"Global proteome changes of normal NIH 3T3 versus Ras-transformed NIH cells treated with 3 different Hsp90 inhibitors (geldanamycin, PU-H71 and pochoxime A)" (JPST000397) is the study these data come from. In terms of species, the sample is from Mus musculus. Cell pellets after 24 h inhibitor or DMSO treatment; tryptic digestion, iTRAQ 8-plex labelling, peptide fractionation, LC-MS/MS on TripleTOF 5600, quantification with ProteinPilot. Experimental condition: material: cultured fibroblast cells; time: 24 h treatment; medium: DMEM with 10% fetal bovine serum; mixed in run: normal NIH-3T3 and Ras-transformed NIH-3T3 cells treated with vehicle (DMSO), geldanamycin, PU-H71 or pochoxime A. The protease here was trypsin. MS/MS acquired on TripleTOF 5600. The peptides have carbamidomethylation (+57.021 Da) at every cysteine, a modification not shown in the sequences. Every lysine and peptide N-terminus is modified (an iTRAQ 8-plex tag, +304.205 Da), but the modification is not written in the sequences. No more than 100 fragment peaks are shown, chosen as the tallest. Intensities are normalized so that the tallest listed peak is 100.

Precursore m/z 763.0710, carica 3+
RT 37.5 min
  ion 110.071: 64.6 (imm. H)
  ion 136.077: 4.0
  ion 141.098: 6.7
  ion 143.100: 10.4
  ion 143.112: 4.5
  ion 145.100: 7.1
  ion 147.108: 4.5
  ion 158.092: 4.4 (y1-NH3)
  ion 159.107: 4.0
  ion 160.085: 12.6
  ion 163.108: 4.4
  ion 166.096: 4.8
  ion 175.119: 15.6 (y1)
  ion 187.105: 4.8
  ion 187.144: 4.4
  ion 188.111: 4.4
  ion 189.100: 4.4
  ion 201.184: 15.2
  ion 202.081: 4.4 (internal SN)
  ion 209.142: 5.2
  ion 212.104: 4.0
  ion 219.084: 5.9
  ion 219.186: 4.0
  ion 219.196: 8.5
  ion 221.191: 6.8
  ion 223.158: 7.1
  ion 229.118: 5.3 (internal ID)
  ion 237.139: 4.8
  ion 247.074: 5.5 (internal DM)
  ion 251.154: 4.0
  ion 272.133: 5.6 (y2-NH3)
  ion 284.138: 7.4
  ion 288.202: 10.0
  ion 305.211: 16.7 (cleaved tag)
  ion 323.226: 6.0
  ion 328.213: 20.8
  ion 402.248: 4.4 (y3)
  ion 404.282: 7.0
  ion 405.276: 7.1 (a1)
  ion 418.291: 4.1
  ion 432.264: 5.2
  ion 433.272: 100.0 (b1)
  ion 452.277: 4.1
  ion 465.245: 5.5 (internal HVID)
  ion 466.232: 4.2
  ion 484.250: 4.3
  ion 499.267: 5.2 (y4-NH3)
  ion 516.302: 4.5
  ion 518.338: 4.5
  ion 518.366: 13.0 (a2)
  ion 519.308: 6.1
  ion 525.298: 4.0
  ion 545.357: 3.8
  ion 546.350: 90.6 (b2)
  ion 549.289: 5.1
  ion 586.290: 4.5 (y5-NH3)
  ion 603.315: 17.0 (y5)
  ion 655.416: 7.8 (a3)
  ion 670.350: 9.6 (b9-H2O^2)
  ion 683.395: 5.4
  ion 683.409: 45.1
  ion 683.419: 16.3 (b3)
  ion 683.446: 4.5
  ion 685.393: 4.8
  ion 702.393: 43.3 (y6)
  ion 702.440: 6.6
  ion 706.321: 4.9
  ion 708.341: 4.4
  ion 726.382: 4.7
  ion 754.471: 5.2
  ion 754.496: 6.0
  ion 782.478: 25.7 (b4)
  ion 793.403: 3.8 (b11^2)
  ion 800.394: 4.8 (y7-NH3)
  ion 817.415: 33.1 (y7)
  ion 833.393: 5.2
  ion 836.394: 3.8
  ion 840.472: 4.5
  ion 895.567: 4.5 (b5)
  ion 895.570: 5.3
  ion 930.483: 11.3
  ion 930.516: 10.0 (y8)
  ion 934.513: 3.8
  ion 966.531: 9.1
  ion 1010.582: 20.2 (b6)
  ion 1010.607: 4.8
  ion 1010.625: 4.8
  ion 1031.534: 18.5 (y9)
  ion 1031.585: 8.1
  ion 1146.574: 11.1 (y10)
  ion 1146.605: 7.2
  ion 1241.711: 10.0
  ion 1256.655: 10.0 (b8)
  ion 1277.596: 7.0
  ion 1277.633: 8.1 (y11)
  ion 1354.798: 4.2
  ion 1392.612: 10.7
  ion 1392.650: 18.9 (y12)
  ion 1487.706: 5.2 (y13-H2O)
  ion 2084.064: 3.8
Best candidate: QIHVIDMDTIDVSNLNR
P(correct): 99%
Alternative assignments: none
Chemical formula: C90[13C]7H163N28[15N]O32S
Monoisotopic mass: 2286.1945 Da
Precursor error: -1.4 ppm
Intensity explained: 58%
Bonds covered: 14 of 16
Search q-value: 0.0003
From protein: NEDD8-activating enzyme E1 catalytic subunit (Uba3, Q8C878)
Stretches of unproven order: S13-N14, L15-N16